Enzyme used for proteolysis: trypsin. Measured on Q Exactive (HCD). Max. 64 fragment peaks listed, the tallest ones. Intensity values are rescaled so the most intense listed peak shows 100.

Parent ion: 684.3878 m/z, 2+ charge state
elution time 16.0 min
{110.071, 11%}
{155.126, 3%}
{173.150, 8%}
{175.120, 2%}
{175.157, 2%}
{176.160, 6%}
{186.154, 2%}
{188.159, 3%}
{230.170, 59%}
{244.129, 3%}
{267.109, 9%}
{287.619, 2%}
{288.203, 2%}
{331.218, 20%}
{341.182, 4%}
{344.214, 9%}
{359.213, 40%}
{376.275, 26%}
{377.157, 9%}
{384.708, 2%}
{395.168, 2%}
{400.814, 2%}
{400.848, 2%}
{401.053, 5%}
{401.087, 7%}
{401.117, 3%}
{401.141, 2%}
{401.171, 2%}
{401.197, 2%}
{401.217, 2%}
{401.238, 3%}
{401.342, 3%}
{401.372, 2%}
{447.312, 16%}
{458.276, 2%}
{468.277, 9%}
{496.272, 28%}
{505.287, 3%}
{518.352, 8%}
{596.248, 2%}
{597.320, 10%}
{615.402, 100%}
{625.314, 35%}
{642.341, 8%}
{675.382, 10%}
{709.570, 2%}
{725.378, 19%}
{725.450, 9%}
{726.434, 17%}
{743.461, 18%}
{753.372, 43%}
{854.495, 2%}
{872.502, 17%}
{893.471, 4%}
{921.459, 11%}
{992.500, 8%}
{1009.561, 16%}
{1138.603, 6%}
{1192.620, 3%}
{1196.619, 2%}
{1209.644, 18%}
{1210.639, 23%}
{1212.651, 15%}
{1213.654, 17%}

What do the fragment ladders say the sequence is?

A neutral mass of 1366.761 Da follows from the precursor at m/z 684.3878 with charge 2+.

y series read C-terminus first; origin at water plus a proton (19.018):
y1 376.275: +357.257 = K(+229.16)
y2 447.312: +71.037 = A
y3 518.352: +71.040 = A
y4 615.402: +97.050 = P
y5 743.461: +128.059 = Q
y6 872.502: +129.041 = E
y7 1009.561: +137.059 = H
Subtract the last y ion from the whole peptide (MH+): 358.21 = E with the terminal +229.16

b-ion ladder, read starting at the N-terminus, from a single proton (1.007):
b1 359.213: +358.206 = E with the terminal +229.16
b2 496.272: +137.059 = H
b3 625.314: +129.042 = E
b4 753.372: +128.058 = Q
b6 921.459: +168.087 = a gap that may be A + P (this step gives no order)
b7 992.500: +71.041 = A
(MH+ - H2O) less the final b ion: 357.26 = K(+229.16)

The match is the peptide [TMT6plex]-EHEQPAAK[TMT6plex]. Its calculated mass is 1366.761 Da.

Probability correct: 99%
What each peak is:
* 615.402 = y4
* 230.170 = tag ion
* 753.372 = b4
* 359.213 = b1
* 625.314 = b3
* 496.272 = b2
* 376.275 = y1
* 331.218 = a1
* 725.378 = a4
* 743.461 = y5
* 726.434 = y5-NH3
* 872.502 = y6
* 447.312 = y2
* 1009.561 = y7
* 921.459 = b6
* 110.071 = immonium H
* 597.320 = a3
* 675.382 = prec-H2O 2+
* 267.109 = internal HE
* 468.277 = a2
* 377.157 = internal HEQ-H2O
* 518.352 = y3
* 992.500 = b7
* 893.471 = a6
* 505.287 = y7 2+
* 854.495 = y6-H2O
* 395.168 = internal HEQ